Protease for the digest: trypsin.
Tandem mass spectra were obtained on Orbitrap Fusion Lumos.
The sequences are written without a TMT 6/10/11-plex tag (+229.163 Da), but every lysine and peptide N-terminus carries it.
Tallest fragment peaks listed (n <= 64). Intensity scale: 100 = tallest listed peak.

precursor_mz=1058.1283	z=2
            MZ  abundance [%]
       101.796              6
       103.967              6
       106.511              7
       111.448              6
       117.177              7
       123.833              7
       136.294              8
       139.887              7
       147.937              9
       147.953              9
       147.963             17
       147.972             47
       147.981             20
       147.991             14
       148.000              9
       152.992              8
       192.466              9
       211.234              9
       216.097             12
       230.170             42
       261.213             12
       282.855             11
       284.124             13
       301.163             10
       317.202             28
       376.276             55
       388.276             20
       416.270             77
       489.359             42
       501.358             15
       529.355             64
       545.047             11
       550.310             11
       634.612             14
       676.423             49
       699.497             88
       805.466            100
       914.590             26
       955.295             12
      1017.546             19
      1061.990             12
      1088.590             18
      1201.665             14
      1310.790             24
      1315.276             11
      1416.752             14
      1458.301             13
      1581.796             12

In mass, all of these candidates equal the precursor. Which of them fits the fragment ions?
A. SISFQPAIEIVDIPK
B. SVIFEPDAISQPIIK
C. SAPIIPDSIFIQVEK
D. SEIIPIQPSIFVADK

B, which is SVIFEPDAISQPIIK. The counts of b and y ions that match are 2 for A, 14 for B, 2 for C and 2 for D.

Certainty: 0.99
Labelled peaks:
- 216.097: internal SQ
- 230.170: tag ion
- 284.124: internal PDA
- 317.202: b1+
- 376.276: y1+
- 388.276: a2+
- 416.270: b2+
- 489.359: y2+
- 501.358: a3+
- 529.355: b3+
- 676.423: b4+
- 699.497: y4+
- 805.466: b5+
- 914.590: y6+
- 1017.546: b7+
- 1088.590: b8+
- 1201.665: b9+
- 1310.790: y10+
- 1416.752: b11+